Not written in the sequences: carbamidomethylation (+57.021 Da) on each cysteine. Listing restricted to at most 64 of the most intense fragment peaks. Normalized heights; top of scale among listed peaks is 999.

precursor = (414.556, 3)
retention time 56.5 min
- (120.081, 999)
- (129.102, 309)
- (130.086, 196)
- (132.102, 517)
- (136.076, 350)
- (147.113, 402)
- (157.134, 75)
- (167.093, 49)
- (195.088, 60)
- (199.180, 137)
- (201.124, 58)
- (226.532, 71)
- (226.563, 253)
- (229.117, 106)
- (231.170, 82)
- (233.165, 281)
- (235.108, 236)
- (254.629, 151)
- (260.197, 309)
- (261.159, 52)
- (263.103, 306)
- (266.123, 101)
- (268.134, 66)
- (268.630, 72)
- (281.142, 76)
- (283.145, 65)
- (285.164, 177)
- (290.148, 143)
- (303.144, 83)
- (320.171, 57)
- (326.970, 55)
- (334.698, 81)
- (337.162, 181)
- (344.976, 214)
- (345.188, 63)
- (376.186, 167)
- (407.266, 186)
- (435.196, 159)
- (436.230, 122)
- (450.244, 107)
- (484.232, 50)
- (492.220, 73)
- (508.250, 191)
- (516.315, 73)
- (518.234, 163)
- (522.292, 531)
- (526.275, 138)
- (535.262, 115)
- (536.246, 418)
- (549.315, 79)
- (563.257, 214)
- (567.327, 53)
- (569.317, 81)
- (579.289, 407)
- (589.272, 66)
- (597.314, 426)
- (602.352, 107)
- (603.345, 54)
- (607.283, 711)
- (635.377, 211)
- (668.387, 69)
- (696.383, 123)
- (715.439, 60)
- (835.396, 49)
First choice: YRDTAIDFLK (99%)
Modified residues: none
Theoretical neutral mass: 1240.6452 Da
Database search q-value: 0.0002
Protein: Sugar ABC transporter substrate-binding protein (CBS1_03595, A0ABX5QR18)
Protein positions: 309-318
Neutral mass: 1240.646 Da
Peak assignments: 147.113 y1 | 260.197 y2 | 407.266 y3 | 522.292 y4 | 635.377 y5 | 320.171 b2 | 435.196 b3 | 536.246 b4 | 607.283 b5 | 835.396 b7 | 129.102 y1-H2O | 130.086 y1-NH3 | 303.144 b2-NH3 | 518.234 b4-H2O | 589.272 b5-H2O | 508.250 a4 | 579.289 a5 | 201.124 internal-ID-CO | 229.117 internal-ID | 233.165 internal-FL-CO | 235.108 internal-DF-CO | 261.159 internal-FL | 263.103 internal-DF | 376.186 internal-IDF | 120.081 imm. F | 136.076 imm. Y

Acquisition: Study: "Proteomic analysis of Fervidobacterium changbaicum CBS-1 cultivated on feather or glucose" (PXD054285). The specimen is from Fervidobacterium changbaicum. Experimental condition: strain: CBS-1; genome: CP026721. Peptides were generated by digestion with trypsin. Instrument for these spectra: Orbitrap Exploris 480.